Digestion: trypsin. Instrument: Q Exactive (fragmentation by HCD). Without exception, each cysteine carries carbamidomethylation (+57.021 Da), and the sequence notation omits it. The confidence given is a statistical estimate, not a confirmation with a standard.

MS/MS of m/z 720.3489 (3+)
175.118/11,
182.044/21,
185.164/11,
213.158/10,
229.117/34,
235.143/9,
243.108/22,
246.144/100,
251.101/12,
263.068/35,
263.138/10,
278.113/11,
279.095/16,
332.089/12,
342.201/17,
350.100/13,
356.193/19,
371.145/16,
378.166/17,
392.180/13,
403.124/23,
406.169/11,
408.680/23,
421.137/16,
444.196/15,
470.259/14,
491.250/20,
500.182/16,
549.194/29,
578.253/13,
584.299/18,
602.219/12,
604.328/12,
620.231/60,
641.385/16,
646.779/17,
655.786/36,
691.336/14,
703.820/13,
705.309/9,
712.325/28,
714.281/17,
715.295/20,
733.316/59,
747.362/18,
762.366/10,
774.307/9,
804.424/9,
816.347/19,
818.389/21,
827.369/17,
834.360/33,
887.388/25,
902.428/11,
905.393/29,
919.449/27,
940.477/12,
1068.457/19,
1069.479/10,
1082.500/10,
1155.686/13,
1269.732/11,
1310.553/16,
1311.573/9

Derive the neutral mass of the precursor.
2158.025 Da, calculated as (m/z − 1.00728) × 3.

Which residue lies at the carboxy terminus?
Asparagine, written N.

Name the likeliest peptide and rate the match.
DM(+15.99)SAQALTAYNQLLDYVIN
ID confidence: 0.99

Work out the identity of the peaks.
y2 at 246.144, b6 at 620.231, b7 at 733.316, b2 at 263.068, y2-NH3 at 229.117, b8 at 834.360, b5 at 549.194, b9 at 905.393, b9-H2O at 887.388, b4-H2O at 403.124, internal NQ at 243.108, b7-H2O at 715.295, y4-NH3 at 491.250, internal NQL at 356.193, b8-H2O at 816.347, b10 at 1068.457, internal DYV at 378.166, internal LLD at 342.201, internal DY at 279.095, b12 at 1310.553, b4 at 421.137, internal QLLD at 470.259, internal LDY at 392.180, b3 at 350.100, b3-H2O at 332.089, internal DY-CO at 251.101, b6-H2O at 602.219, internal VI-CO at 185.164, internal YN at 278.113, internal YNQ at 406.169, internal YV at 263.138, internal VI at 213.158, internal YV-CO at 235.143

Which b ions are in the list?
b2, b3, b4, b5, b6, b7, b8, b9, b10 and b12.

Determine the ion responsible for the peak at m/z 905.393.
The peak at m/z 905.393 is b9: the first 9 residues (DMSAQALTA), charge 1+.

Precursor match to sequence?
The theoretical m/z is 720.3490, which gives an error of -0.2 ppm.

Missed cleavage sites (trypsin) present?
It has none.